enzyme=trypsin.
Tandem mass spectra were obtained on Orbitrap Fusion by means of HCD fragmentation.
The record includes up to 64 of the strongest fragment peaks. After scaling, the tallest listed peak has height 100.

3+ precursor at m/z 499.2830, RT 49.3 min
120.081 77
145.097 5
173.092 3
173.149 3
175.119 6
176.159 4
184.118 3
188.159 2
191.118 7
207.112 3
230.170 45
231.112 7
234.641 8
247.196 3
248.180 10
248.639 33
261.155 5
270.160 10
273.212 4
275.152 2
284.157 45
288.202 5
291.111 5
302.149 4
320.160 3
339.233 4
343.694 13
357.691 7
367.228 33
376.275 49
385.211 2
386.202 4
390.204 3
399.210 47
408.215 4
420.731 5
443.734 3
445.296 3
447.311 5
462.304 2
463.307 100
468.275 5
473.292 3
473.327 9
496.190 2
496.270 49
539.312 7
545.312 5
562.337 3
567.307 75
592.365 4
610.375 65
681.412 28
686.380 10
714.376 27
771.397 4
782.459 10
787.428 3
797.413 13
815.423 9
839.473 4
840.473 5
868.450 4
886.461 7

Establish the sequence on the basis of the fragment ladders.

Given a precursor m/z of 499.2830 and a charge of 3+, the neutral mass equals 1494.827 Da.

y series, C-terminal end first, starting from the mass of water plus a proton (19.018):
y1 376.275: +357.257 = K(+229.16)
y2 463.307: +87.032 = S
y3 610.375: +147.068 = F
y4 681.412: +71.037 = A
y5 782.459: +101.047 = T
Taking the last y ion from MH+ leaves 713.38 = an open gap

b-ion ladder, read starting at the N-terminus, from a single proton (1.007):
b1 367.228: +366.221 = H with the terminal +229.16
b2 496.270: +129.042 = E
b3 567.307: +71.037 = A
b4 714.376: +147.069 = F
b5 815.423: +101.047 = T
b6 886.461: +71.038 = A
From the final b ion to the whole peptide (MH+ minus water): 591.36 = an open gap

Assigned peptide (+229.16)-HEAFTAFSK(+229.16), theoretical mass 1494.824 Da.

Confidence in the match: 0.99
Identified fragments: y1 = 376.275; y2 = 463.307; y3 = 610.375; y4 = 681.412; y5 = 782.459; b1 = 367.228; b1^2 = 184.118; b2 = 496.270; b2^2 = 248.639; b3 = 567.307; b3^2 = 284.157; b4 = 714.376; b4^2 = 357.691; b5 = 815.423; b5^2 = 408.215; b6 = 886.461; b6^2 = 443.734; y2-H2O = 445.296; y3-H2O = 592.365; b3-H2O^2 = 275.152; b5-H2O = 797.413; b5-H2O^2 = 399.210; b6-H2O = 868.450; a1 = 339.233; a2 = 468.275; a3 = 539.312; a4 = 686.380; a5 = 787.428; int(TA-CO) = 145.097; int(TA) = 173.092; int(AFT-H2O) = 302.149; int(AFT) = 320.160; imm(F) = 120.081; cleaved tag = 230.170